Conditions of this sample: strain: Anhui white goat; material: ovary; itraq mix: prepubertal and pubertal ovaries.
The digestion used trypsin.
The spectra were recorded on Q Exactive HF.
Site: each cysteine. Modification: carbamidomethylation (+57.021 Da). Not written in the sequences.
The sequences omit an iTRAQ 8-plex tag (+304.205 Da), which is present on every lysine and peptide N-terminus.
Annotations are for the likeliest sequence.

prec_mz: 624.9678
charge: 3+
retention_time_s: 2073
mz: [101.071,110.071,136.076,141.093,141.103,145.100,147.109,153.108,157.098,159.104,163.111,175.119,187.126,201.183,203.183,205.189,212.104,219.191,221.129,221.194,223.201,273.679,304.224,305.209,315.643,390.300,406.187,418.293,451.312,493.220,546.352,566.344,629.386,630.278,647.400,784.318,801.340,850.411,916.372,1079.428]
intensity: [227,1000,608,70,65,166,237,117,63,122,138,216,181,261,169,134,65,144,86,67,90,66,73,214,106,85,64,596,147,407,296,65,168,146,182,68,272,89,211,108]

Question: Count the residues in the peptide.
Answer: It contains 13 residues.

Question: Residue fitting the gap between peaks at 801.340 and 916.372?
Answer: Peak-to-peak difference 115.032; matches aspartate (D), residue mass 115.027.

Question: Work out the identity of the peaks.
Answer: 175.12 (y1 +R), 406.19 (y3 +CA), 493.22 (y4 +S), 630.28 (y5 +H), 315.64 (y5^2+), 801.34 (y7 +GN), 916.37 (y8 +D), 1079.43 (y9 +Y), 418.29 (b1 +L), 546.35 (b2 +Q), 647.40 (b3 +T), 784.32 (y7-NH3), 629.39 (b3-H2O), 390.30 (a1), 101.07 (Q immonium), 110.07 (H immonium), 136.08 (Y immonium)

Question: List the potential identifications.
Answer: LQTFYDGNHSCAR (secure, 99%)

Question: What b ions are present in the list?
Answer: b1, b2 and b3.

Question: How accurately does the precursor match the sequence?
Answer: m/z (calc) = 624.9703; error = -4.0 ppm.

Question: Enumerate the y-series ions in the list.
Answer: y1, y3, y4, y5, y7, y8 and y9.

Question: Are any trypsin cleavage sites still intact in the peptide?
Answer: Zero.